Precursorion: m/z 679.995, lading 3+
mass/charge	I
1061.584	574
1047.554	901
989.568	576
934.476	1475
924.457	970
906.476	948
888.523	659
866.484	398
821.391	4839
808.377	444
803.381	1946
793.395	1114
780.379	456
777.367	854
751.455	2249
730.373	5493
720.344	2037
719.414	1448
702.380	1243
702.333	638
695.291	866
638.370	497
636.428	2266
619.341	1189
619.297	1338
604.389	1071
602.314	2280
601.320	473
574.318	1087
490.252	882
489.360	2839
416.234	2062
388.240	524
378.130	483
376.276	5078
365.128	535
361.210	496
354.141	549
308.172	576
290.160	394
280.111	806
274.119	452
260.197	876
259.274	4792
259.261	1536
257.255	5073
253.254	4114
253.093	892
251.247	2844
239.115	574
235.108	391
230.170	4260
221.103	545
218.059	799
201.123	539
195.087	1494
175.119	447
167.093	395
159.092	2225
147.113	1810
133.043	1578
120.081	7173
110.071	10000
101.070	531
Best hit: GEWQHGLFGC[+57.0215]FDDLK[+229.1629]
How sure: tentative
Alternatives: GEWQHGLFGC[+57.0215]FDDIK[+229.1629], tentative
Observed mass: 2036.963 Da
Peak annotations (first sequence): 376.28: y1; 489.36: y2; 604.39: y3; 719.41: y4; 866.48: y5; 695.29: b6; 808.38: b7; 702.38: y4-NH3; 780.38: a7; 308.17: internal HGL; 365.13: internal FGC[+57.0215]; 378.13: internal FDD; 101.07: immonium Q; 110.07: immonium H; 120.08: immonium F; 133.04: immonium C(cam); 159.09: immonium W; 230.17: intact tag

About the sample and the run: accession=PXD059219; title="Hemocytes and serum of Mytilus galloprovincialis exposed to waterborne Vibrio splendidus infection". Organism: Mytilus galloprovincialis. Sample conditions: run type: fraction series; material: hemocytes; tmt mix: 5 control and 5 Vibrio splendidus infected pools; fraction: high pH fraction 5. Protease for the digest: trypsin. The peptides were measured on LTQ Orbitrap Elite.